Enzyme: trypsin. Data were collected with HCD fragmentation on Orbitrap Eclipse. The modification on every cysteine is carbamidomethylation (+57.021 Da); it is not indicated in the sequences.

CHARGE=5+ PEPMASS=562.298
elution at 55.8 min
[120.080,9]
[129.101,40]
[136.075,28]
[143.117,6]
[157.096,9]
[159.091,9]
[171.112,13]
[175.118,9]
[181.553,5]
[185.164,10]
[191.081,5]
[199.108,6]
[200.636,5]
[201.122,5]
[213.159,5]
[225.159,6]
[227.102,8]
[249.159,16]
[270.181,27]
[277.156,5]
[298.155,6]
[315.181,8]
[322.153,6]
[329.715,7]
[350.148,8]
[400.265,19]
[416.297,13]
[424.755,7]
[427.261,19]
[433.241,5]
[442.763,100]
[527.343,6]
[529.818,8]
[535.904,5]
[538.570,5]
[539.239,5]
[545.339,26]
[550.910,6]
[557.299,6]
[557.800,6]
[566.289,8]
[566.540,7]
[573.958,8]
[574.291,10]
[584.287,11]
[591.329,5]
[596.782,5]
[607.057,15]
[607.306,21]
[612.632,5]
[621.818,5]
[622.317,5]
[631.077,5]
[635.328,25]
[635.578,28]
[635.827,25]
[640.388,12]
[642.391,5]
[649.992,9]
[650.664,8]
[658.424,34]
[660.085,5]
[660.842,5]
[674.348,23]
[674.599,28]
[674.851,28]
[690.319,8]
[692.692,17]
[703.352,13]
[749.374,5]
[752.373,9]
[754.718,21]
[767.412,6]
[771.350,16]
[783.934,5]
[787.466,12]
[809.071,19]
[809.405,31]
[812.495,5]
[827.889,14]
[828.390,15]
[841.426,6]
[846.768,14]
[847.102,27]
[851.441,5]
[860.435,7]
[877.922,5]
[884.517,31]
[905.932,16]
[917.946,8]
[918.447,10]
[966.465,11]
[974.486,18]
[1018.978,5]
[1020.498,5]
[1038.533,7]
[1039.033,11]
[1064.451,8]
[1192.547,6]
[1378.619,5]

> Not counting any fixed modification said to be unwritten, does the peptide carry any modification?
No.

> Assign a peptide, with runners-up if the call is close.
- LGVLYWKLDADKYENDPELEKIR (secure, 99%)

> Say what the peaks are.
{"y7++": 442.763, "int GV-CO": 129.101, "y5": 658.424, "y7": 884.517, "y19+++ 13C": 809.405, "Imm-Y": 136.075, "y20+++ 13C": 847.102, "b3": 270.181, "y4": 545.339, "y18+++": 754.718, "y19+++": 809.071, "y16++": 974.486, "y17+++": 692.692, "int LY-CO": 249.159, "y20+++": 846.768, "y3": 416.297, "y11++": 703.352, "b2": 171.112, "y6": 787.466, "y17++ 13C": 1039.033, "int VL-CO": 185.164, "y15++ 13C": 918.447, "y14+++ 13C": 574.291, "Imm-W": 159.091, "y1": 175.118, "y16+++": 649.992, "int GV": 157.096, "int PE": 227.102, "y14+++": 573.958, "int WK": 315.181, "int YW": 350.148, "y15++": 917.946, "y5++": 329.715, "y17++": 1038.533, "y14++": 860.435, "y9++ 13C": 557.800, "int YW-CO": 322.153, "y9++": 557.299, "a2": 143.117, "int PE-CO": 199.108, "int GVLY": 433.241, "int LYWK": 591.329, "y10++ 13C": 622.317, "y10++": 621.818, "int VL": 213.159, "int LY": 277.156}

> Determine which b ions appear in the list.
b2 and b3.

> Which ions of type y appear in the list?
y1, y3, y4, y5, y6, y7, y9, y10, y11, y14, y15, y16, y17, y18, y19 and y20.